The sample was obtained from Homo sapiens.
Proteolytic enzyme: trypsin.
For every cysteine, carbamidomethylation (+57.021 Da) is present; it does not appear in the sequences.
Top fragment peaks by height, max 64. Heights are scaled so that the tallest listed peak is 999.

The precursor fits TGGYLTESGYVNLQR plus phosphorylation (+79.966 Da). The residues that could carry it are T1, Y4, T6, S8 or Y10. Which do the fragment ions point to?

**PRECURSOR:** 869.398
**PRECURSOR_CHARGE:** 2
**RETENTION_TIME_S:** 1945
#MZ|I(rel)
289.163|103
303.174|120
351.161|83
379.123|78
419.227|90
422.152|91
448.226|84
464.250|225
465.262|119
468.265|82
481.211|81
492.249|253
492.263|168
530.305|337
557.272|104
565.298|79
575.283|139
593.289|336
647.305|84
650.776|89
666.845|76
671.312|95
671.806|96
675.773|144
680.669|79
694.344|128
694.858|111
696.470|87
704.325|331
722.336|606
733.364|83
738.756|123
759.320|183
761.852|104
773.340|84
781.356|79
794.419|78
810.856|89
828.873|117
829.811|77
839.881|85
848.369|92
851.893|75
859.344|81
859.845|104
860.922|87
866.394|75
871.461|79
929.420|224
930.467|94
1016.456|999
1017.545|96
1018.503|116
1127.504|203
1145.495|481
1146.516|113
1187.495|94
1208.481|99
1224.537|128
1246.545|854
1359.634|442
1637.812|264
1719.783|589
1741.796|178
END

The site is Y10, and the peptide is written TGGYLTESGY(+79.97)VNLQR. Y10, not S8, is consistent with b9 at 866.394 and y7 at 929.420. b7 at 722.336, y8 at 1016.456 and y9 at 1145.495 can be explained by Y10 but not by T6. Ion(s) b7 at 722.336, y8 at 1016.456 and y10 at 1246.545: match for Y10, no match for Y4.

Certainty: 0.99
Interpreted peaks: y2 303.17, a5 464.25, b5 492.25, y4 530.31, a6 565.30, b6-18 575.28, b6 593.29, y11-18(2+) 671.31, y11-17(2+) 671.81, a7 694.34, b7-18 704.33, b7 722.34, y12(2+) 761.85, y13-18(2+) 781.36, b9-18 848.37, b9 866.39, y7 929.42, y8 1016.46, y9-18 1127.50, y9 1145.50, b11 1208.48, y10 1246.55, y11 1359.63